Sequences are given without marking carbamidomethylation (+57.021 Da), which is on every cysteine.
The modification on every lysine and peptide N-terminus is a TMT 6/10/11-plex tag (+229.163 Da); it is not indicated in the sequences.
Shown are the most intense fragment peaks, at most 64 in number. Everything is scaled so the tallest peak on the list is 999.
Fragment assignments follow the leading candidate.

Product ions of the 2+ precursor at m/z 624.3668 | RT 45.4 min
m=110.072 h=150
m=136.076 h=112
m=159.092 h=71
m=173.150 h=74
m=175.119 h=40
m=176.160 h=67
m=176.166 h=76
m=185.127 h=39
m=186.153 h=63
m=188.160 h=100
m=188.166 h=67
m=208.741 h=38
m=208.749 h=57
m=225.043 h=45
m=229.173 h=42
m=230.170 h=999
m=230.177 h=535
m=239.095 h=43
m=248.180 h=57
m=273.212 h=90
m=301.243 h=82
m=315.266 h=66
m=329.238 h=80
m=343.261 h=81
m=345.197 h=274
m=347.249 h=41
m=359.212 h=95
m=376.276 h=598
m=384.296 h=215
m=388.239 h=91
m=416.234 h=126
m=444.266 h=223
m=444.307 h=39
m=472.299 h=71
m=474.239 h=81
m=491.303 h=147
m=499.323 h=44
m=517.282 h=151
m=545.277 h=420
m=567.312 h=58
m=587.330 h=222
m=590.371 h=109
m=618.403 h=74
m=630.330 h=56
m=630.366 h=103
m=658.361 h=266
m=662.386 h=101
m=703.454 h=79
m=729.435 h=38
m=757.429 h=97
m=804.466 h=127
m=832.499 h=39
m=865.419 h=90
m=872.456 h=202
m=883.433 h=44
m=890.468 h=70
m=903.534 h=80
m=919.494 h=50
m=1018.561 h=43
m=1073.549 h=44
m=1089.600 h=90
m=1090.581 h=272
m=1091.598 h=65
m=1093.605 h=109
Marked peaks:
- 376.276: y1+ +K
- 491.303: y2+ +D
- 590.371: y3+ +V
- 703.454: y4+ +L
- 832.499: y5+ +E
- 903.534: y6+ +A
- 345.197: b1+ +D
- 416.234: b2+ +A
- 545.277: b3+ +E
- 658.361: b4+ +L
- 757.429: b5+ +V
- 872.456: b6+ +D
- 388.239: a2+
- 517.282: a3+
- 630.366: a4+
- 729.435: a5+
- 230.170: tag ion
Top candidate: DAELVDK
Posterior probability: 99%
Other possibilities: none
Modified residues: only the fixed ones; Share of listed intensity explained: 46%; Cleavages seen: 6 of 6; Order not shown by the fragments: none

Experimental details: The sample is from Homo sapiens. Conditions of this sample: run type: fraction series; material: cells; fraction: 2. enzyme=trypsin. Spectra were recorded on Q Exactive HF using HCD fragmentation.